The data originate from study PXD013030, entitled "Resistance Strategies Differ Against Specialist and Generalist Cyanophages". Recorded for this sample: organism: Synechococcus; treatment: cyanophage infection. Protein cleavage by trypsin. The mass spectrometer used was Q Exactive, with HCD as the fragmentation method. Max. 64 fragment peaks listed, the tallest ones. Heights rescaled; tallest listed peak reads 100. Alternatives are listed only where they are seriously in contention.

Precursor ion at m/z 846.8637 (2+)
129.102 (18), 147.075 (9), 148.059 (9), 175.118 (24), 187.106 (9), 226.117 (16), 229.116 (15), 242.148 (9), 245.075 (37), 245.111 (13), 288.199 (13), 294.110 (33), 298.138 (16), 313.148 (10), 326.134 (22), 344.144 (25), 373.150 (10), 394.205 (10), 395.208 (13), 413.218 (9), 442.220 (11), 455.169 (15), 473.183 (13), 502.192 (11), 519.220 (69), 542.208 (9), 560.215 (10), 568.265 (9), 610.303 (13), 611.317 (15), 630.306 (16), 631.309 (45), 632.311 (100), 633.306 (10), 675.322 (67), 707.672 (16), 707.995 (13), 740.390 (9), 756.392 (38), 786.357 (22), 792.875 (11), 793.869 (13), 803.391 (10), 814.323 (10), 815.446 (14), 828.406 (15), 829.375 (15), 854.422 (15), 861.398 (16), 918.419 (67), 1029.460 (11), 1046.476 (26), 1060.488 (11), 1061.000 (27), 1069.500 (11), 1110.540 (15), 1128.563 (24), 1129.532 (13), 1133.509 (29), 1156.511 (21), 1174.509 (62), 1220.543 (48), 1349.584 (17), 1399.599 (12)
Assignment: EDVESSQGWRPQM[Oxidation]Q - 99%
Modifications: oxidation on M13
Molecular formula: C69H105N21O27S
Calculated monoisotopic mass: 1691.7209 Da
Precursor mass error: -4.8 ppm
Bonds covered: 11 of 13
Specificity: one end was not made by the enzyme
Residues whose order the peaks leave open: E1-D2, P11-Q12
Peaks accounted for:
y1: 147.075
int. PQ: 226.117
int. VE: 229.116
b2: 245.075
y2: 294.110
b3-H2O: 326.134
b3: 344.144
int. PQM[Oxidation]: 373.150
b4: 473.183
y4-NH3: 502.192
y4: 519.220
b5-H2O: 542.208
b5: 560.215
y5: 675.322
b8-H2O: 814.323
y7-CH4SO: 854.422
y6: 861.398
y7: 918.419
y8-NH3: 1029.460
y8: 1046.476
y9: 1133.509
b10: 1174.509
y10: 1220.543
y11: 1349.584